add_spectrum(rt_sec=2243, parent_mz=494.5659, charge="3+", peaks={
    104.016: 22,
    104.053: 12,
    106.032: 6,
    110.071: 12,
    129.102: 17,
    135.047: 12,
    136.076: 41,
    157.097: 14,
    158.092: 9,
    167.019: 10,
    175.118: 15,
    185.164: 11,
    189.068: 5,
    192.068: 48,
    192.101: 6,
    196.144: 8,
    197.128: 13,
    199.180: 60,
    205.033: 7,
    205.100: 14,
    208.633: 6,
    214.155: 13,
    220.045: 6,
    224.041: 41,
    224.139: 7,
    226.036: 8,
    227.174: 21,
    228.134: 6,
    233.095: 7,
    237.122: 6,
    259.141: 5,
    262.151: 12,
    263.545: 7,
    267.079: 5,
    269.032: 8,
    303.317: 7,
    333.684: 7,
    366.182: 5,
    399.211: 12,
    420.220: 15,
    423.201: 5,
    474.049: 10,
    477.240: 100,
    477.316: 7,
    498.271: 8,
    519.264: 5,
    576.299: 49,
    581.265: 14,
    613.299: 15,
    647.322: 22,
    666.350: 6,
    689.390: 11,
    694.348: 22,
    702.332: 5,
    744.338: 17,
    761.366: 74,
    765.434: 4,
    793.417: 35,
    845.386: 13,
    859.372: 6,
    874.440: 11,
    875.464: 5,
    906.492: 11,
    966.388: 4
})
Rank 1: QLYTMTMDVHSR
Posterior probability: 99%
Alternative assignments: -
Formula: C62H100N18O20S2 | Precursor mass error: -3.0 ppm | Matched intensity: 19% | Protein match: RNA cytidine acetyltransferase (Nat10, Q8K224) | Residues: 159-170 | Taxon: Mus musculus
Matched peaks: y1 = 175.12, y2 = 262.15, y3 = 399.21, y4 = 498.27, y5 = 613.30, y6 = 744.34, y7 = 845.39, y7^2+ = 423.20, y1-17 = 158.09, b2-18 = 224.14, b8-18 = 966.39, a2 = 214.16, imm. M = 104.05, imm. H = 110.07, imm. Y = 136.08
Probably co-isolated: SQIHDIVLVGGSTR (3+), giving y4 = 420.22, y5 = 477.24, b5 = 581.27, y7 = 689.39, b6 = 694.35, b7 = 793.42

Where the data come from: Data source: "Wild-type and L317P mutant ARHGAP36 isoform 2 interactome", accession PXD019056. The sample was obtained from Mus musculus. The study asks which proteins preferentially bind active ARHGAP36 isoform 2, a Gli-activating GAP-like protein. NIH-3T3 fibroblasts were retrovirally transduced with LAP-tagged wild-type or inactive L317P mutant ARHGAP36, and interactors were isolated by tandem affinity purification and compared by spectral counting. Experimental condition: strain: NIH-3T3; material: fibroblast cells; treatment: retroviral transduction of ARHGAP36-LAP; time: 24 hours after transduction; medium: DMEM with 10% calf serum; extract: LAP tandem affinity purification (anti-GFP and S-protein beads), on-bead digest. Enzyme used for proteolysis: trypsin.